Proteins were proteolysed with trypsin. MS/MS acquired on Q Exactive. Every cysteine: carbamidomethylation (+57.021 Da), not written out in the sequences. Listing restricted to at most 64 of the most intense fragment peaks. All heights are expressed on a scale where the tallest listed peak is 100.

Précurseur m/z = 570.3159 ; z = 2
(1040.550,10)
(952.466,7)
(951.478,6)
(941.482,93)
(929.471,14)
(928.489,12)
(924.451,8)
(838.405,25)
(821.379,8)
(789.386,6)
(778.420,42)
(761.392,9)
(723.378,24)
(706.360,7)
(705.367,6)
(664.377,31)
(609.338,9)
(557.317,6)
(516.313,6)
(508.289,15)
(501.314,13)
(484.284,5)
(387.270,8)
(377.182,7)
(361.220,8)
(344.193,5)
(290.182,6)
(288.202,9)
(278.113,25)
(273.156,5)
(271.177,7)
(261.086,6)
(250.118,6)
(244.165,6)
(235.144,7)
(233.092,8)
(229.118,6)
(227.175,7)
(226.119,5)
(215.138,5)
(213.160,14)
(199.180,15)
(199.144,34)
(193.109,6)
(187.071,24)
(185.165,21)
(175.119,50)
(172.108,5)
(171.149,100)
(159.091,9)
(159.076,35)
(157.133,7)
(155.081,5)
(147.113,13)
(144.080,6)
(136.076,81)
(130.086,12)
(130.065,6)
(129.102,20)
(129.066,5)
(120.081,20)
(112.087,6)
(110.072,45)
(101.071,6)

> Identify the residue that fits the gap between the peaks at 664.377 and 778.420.
Here the gap is 114.043, a match for asparagine (N) with its residue mass of 114.043.

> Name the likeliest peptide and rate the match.
VVYNYNVLR
P(correct): 99%

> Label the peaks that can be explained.
- 175.119: y1 +R
- 288.202: y2 +L
- 387.270: y3 +V
- 501.314: y4 +N
- 664.377: y5 +Y
- 778.420: y6 +N
- 941.482: y7 +Y
- 1040.550: y8 +V
- 199.144: b2 +VV
- 271.177: y2-NH3
- 484.284: y4-NH3
- 761.392: y6-NH3
- 924.451: y7-NH3
- 344.193: b3-H2O
- 171.149: a2
- 185.165: internal-VL-CO
- 213.160: internal-VL
- 250.118: internal-YN-CO
- 278.113: internal-YN
- 377.182: internal-VYN
- 112.087: imm R-NH3
- 136.076: imm Y